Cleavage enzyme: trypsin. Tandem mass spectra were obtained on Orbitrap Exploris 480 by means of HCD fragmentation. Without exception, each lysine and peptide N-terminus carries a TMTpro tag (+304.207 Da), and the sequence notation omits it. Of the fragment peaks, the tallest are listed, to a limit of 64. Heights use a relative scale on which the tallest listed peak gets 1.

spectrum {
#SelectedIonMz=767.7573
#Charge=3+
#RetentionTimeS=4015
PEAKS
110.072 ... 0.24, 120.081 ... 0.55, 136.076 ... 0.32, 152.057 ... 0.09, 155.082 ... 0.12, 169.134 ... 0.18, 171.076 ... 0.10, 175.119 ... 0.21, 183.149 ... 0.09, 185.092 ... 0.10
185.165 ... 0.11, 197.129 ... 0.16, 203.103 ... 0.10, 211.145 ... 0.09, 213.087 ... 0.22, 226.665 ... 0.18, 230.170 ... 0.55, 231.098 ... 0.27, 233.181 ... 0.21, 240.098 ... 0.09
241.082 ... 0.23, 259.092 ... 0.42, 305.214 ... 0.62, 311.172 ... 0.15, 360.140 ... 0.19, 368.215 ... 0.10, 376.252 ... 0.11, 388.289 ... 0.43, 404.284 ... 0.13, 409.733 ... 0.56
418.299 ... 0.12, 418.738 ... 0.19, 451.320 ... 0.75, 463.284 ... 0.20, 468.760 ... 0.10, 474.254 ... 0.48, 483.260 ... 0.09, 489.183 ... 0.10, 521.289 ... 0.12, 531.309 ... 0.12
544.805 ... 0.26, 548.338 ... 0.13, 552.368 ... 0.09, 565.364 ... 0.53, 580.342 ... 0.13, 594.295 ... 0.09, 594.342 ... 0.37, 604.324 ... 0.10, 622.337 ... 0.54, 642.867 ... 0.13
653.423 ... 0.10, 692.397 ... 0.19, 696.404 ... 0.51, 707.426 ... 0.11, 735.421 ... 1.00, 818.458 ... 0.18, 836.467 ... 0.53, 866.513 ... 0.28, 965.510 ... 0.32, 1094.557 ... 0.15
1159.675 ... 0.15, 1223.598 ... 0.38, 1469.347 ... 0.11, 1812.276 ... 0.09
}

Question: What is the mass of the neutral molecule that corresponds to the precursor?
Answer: Result 2300.250 Da; calc: (m/z − 1.00728) × 3.

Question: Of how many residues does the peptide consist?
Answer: 15 residues long.

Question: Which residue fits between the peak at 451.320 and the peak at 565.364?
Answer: Gap: 114.044 | Match: asparagine (N) | Residue mass: 114.043

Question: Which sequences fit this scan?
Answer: SETITEEELVGLMNK
Assignment confidence: 0.99

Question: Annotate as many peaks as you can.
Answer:
* 305.214 = intact tag
* 360.140 = internal TEE
* 451.320 = y1+
* 489.183 = internal TEEE
* 521.289 = b2+
* 548.338 = y2-NH3+
* 565.364 = y2+
* 594.342 = a3+
* 604.324 = b3-H2O+
* 622.337 = b3+
* 696.404 = y3+
* 707.426 = a4+
* 735.421 = b4+
* 818.458 = b5-H2O+
* 836.467 = b5+
* 866.513 = y5+
* 965.510 = b6+
* 1094.557 = b7+
* 1223.598 = b8+

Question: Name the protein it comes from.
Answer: Carbonyl reductase [NADPH] 1 (CBR1, P16152), residues 160 to 174.

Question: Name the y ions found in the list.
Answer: y1, y2, y3 and y5.

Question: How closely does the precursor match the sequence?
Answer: The calculated value is m/z 767.7550, and the resulting error is +3.0 ppm.

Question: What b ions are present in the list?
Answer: b2, b3, b4, b5, b6, b7 and b8.